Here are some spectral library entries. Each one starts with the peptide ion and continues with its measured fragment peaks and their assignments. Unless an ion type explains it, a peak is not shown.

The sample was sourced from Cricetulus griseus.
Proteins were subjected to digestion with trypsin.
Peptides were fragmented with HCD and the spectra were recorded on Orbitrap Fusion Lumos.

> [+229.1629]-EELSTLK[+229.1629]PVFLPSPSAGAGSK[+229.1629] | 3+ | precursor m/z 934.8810
[230.170,1.00] "cleaved tag"
[630.385,0.78] "b7++"
[1087.595,0.65] "y10"
[903.511,0.56] "y8"
[728.446,0.41] "b9++"
[801.980,0.38] "b10++"
[648.388,0.29] "y5"
[488.256,0.27] "b2"
[520.330,0.26] "y3"
[902.505,0.22] "b6"
[789.420,0.21] "b5"
[1259.762,0.19] "b7"
[719.426,0.18] "y6"
[376.277,0.17] "y1"
[601.340,0.16] "b3"
[990.542,0.15] "y9"
[359.214,0.14] "b1"
[688.372,0.14] "b4"
[858.522,0.13] "b11++"
[806.457,0.12] "y7"
[591.367,0.11] "y4"
[1200.679,0.11] "y11"
[463.308,0.10] "y2"
[771.409,0.10] "b5-H2O"
[1543.869,0.09] "y14"
[678.912,0.09] "b8++"
[884.494,0.08] "b6-H2O"
[331.218,0.07] "a1"
[344.198,0.07] "int(PVF)"
[1069.584,0.07] "y10-H2O"
[452.259,0.07] "y8++"
[185.092,0.07] "int(PS)"
[460.261,0.06] "a2"
[659.430,0.06] "int(STLK[+229.1629])"
[197.129,0.06] "int(PV)"
[1347.746,0.05] "y12"
[761.425,0.05] "a5"
[169.134,0.05] "int(PV-CO)"
[874.508,0.05] "a6"
[1231.767,0.05] "a7"
[951.067,0.05] "y15++"
[157.097,0.05] "int(PS-CO)"
[1602.951,0.05] "b10"
[573.346,0.04] "a3"
[167.082,0.04] "int(PS-H2O)"
How sure: 99%